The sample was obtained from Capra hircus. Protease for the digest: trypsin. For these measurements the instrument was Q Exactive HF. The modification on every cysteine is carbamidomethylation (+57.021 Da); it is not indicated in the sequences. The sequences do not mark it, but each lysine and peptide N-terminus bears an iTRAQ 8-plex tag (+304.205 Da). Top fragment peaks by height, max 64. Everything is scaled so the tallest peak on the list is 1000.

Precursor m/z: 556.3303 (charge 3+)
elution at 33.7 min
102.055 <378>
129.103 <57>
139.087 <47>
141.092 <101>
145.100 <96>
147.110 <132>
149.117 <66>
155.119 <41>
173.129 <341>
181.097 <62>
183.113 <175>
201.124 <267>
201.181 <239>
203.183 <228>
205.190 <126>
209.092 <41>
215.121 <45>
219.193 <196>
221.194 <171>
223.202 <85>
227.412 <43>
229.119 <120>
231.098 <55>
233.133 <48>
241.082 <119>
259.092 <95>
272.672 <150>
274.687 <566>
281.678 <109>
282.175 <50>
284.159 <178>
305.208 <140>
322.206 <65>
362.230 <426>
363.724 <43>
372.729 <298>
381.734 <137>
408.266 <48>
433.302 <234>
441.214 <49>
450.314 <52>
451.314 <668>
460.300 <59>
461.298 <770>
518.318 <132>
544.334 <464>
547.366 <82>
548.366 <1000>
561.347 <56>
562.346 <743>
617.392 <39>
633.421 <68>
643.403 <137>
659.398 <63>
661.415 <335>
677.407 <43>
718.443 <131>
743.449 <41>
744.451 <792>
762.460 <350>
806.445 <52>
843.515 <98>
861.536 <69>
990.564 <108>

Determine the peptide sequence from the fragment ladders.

With m/z 556.3303 and charge 3+, the precursor has a neutral mass of 1665.969 Da.

Start at 19.018 (water plus a proton) and follow the y series from the C-terminus:
y1 451.314: +432.296 = K(+304.21)
y2 548.366: +97.052 = P
y3 677.407: +129.041 = E
y4 806.445: +129.038 = E
How far from the last y ion to MH+? 860.53 = an unresolved gap

Start at 1.007 (a proton) and follow the b series from the N-terminus:
b1 362.230: +361.223 = G with the terminal +304.21
b2 461.298: +99.068 = V
b3 562.346: +101.048 = T
b4 661.415: +99.069 = V
b5 762.460: +101.045 = T
b7 990.564: +228.104 = tentatively D + L/I, or E + V, or M + P, or N + N, order unknown
Spacing between the final b ion and MH+ minus water: 658.40 = an unresolved gap

Joining the ladders at b 762.460 and y 806.445: 99.08 = V

GVTVTVEEPK matches; calculated mass 1665.976 Da.

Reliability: near certain, 99%
Interpreted peaks:
102.055  Imm-E
231.098  int. EE-CO
259.092  int. EE
274.687  y2²⁺
305.208  whole tag
362.230  b1
433.302  a2
451.314  y1
461.298  b2
544.334  b3-H2O
548.366  y2
562.346  b3
633.421  a4
643.403  b4-H2O
659.398  y3-H2O
661.415  b4
677.407  y3
744.451  b5-H2O
762.460  b5
806.445  y4
843.515  b6-H2O
990.564  b7